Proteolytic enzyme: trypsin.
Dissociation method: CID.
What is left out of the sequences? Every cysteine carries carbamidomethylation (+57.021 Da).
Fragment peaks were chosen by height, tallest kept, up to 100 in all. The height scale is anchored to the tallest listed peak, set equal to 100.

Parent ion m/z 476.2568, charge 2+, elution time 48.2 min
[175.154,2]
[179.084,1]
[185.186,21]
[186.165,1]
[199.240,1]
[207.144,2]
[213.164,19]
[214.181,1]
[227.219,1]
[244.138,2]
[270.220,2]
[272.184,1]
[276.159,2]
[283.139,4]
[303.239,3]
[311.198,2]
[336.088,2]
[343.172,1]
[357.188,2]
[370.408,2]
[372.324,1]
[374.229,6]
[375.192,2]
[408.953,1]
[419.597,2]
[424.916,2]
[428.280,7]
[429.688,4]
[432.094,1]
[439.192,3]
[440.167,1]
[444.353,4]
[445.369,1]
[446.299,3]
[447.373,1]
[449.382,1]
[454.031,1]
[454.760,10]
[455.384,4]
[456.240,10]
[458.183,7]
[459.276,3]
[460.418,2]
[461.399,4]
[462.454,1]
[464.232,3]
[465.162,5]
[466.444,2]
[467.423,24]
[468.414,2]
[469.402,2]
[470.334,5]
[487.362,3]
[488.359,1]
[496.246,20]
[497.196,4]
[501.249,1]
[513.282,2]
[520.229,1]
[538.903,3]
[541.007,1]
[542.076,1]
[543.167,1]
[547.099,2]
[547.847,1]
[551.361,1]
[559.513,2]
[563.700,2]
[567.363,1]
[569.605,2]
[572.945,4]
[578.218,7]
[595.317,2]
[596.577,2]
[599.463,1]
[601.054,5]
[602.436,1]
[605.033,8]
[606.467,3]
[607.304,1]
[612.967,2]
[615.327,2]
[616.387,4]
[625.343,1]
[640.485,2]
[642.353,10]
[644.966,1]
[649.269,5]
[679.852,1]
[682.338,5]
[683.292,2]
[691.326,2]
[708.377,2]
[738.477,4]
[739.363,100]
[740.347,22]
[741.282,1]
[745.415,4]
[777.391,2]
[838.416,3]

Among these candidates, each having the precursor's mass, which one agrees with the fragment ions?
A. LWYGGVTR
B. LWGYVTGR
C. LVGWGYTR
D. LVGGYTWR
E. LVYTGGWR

C: LVGWGYTR. Matched b and y ions stand at 3 for A, 4 for B, 8 for C, 5 for D and 4 for E.

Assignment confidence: 0.99
Peak identities: 739.363: y6; 496.246: y4; 213.164: b2; 682.338: y5; 838.416: y7; 777.391: b7; 276.159: y2; 513.282: b5; 343.172: VGW internal